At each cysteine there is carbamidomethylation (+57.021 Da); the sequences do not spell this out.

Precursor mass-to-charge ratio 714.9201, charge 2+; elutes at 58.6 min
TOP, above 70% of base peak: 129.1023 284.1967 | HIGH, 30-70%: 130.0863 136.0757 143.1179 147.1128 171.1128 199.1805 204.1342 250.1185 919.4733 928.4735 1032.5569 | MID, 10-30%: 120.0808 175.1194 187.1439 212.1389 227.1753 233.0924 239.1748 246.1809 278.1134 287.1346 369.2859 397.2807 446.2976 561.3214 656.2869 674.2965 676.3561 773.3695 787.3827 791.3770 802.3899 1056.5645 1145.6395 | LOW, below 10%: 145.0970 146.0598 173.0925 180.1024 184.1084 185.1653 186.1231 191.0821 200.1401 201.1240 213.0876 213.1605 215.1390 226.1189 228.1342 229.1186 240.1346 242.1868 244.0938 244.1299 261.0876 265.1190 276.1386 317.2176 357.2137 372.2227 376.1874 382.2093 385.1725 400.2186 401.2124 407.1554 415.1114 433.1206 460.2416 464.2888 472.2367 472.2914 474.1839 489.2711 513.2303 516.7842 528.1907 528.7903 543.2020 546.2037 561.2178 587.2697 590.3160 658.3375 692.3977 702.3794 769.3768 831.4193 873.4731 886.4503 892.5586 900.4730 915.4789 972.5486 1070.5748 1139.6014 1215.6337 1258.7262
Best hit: AVIILKDDDSLVK (99%)
Formula: C64H113N15O21 | Mass error: +1.5 ppm | Intensity explained: 45% | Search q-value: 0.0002 | From protein: Large ribosomal subunit protein uL4 (rplD, P61070) | Location: 151-163 | Taxon: Treponema denticola | Observed mass: 1427.826 Da | Order taken from the database: A1-V2
Identified fragments: y1-H2O at 129.1023, y1-NH3 at 130.0863, a2 at 143.1179, y1 at 147.1128, b2 at 171.1128, y2 at 246.1809, b3 at 284.1967, int LKD at 357.2137, a4 at 369.2859, b4 at 397.2807, int DDDS at 433.1206, y4 at 446.2976, y8²⁺ at 460.2416, int LKDD at 472.2367, int KDDD at 474.1839, y9²⁺ at 516.7842, y5 at 561.3214, y6-H2O at 658.3375, y6 at 676.3561, y7-H2O at 773.3695, y7 at 791.3770, y8 at 919.4733, y9 at 1032.5569, b10 at 1070.5748, y10 at 1145.6395, y11 at 1258.7262

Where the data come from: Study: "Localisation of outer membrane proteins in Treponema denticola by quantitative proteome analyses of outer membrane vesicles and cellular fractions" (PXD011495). The analysed material came from Treponema denticola ATCC 35405. Sample details: strain: ATCC 35405. Digest: trypsin. Instrument used: Q Exactive.